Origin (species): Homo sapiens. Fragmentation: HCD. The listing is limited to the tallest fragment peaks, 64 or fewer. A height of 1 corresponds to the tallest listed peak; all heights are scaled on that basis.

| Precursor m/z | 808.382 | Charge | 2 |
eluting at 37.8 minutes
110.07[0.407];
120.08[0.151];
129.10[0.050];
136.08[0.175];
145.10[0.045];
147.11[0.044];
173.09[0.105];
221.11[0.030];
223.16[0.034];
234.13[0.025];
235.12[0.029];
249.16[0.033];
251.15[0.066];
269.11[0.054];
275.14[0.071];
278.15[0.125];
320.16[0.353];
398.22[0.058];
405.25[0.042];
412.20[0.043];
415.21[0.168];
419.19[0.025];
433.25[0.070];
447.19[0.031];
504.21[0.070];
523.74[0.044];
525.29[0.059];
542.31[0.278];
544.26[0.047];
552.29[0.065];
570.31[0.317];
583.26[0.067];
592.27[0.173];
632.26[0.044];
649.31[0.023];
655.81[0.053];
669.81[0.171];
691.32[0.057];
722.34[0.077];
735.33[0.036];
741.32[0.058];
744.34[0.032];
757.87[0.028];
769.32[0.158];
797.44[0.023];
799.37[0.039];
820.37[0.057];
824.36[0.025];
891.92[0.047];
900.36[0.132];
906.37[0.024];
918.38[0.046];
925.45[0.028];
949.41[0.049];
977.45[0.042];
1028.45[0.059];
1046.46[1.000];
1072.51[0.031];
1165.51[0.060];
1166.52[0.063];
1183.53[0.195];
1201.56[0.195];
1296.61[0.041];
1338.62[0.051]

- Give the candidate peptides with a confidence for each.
  TAFLHPEEFEHMK, probability 0.99

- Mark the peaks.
  y(8) 1046.46, immonium H 110.07, b(3) 320.16, b(5) 570.31, a(5) 542.31, b(10) 1201.56, y(9) 1183.53, y(9)(2+) 592.27, b(11)(2+) 669.81, y(3) 415.21, PEEFEH internal 769.32, immonium F 120.08, y(2) 278.15, b(2) 173.09, y(11)(2+) 722.34, b(4) 433.25, y(9)-18(2+) 583.26, LH internal 251.15, b(5)-18 552.29, y(9)-18 iso1 1166.52, y(9)-18 1165.51, y(8)-18 1028.45, FLH internal 398.22, y(5) 691.32, y(6) 820.37, HM internal 269.11, b(11) 1338.62, y(1)-18 129.10, y(7) 949.41, y(4) 544.26, a(2) 145.10, y(1) 147.11, y(8)(2+) 523.74, PEEFE internal 632.26, a(4) 405.25, y(10) 1296.61, parent-18(2+) 799.37, b(12)(2+) 735.33, LH-28 internal 223.16, b(9) 1072.51, HP internal 235.12, b(8) 925.45, y(12)(2+) 757.87

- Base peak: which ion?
  The m/z 1046.46 peak is y(8), meaning the last 8 residues (PEEFEHMK), charge 1+.

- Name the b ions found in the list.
  b2, b3, b4, b5, b8, b9, b10, b11 and b12.

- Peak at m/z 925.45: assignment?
  The ion observed at m/z 925.45 is b(8). It represents the first 8 residues (TAFLHPEE), charge 1+.